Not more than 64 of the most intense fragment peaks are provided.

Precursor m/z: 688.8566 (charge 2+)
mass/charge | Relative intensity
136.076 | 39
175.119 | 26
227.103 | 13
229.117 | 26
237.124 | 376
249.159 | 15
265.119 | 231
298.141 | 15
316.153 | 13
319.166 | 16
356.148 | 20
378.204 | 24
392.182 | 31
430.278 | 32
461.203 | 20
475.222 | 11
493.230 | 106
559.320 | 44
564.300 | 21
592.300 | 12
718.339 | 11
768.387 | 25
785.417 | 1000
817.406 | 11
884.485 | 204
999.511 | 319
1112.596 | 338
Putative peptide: TYLDVPEELAAR
P(correct): 0.99
Formula: C61H97N15O21 | Calculated monoisotopic mass: 1375.6983 Da | Matched intensity: 97% | From protein: Protein FAM151B isoform X1 (LOC113497457, A0A7E5VWZ6) | Protein positions: 257-268 | Species: Trichoplusia ni
Peak assignments: 136.076 -> immonium Y | 175.119 -> y1 | 227.103 -> int. PE | 229.117 -> int. LD | 237.124 -> a2 | 265.119 -> b2 | 356.148 -> int. PEE | 378.204 -> b3 | 392.182 -> int. YLD | 430.278 -> y4 | 475.222 -> b4-H2O | 493.230 -> b4 | 559.320 -> y5 | 564.300 -> a5 | 592.300 -> b5 | 768.387 -> y7-NH3 | 785.417 -> y7 | 884.485 -> y8 | 999.511 -> y9 | 1112.596 -> y10

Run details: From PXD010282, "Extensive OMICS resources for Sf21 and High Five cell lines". Species listed for the study: Spodoptera frugiperda and Trichoplusia ni. Conditions of this sample: strain: High Five; material: cells; extract: tryptic peptides, high pH reversed-phase prefractionated; method: MaxQuant Andromeda peak list, HCD FTMS. Peptides were generated by digestion with trypsin. Fragment m/z values are singly charged equivalents where a charge could be assigned, and as recorded otherwise.